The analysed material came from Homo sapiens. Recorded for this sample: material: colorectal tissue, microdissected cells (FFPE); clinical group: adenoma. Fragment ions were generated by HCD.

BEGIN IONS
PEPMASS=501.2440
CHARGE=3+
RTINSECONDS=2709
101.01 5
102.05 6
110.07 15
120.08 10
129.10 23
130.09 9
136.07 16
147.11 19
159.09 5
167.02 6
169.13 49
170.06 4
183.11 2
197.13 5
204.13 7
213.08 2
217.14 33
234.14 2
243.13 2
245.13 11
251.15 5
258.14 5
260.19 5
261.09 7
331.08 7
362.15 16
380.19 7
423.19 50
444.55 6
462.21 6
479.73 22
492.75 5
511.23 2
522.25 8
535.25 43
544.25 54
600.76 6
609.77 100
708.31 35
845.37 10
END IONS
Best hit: (ac)-KLMELHGEGSSSGK
How sure: likely
Alternatives: K(ac)LMELHGEGSSSGK [long shot]
These differ only in where the modification sits.
From protein: Small ribosomal subunit protein eS1 (RPS3A, P61247)
Position in protein: 227-240
Species: Homo sapiens
Explained peaks for the leading candidate: 609.77 (y12²⁺), 544.25 (y11²⁺), 423.19 (y9²⁺), 535.25 (y11-H2O²⁺), 708.31 (y8), 217.14 (int LM-CO), 129.10 (y1-H2O), 479.73 (y10²⁺), 147.11 (y1), 110.07 (imm(H)), 245.13 (int LM), 845.37 (y9), 130.09 (y1-NH3), 522.25 (y6), 204.13 (y2), 261.09 (int ME), 380.19 (int ELH), 102.05 (imm(E)), 444.55 (y13³⁺), 600.76 (y12-H2O²⁺), 251.15 (int LH), 243.13 (int EL), 511.23 (int MELH)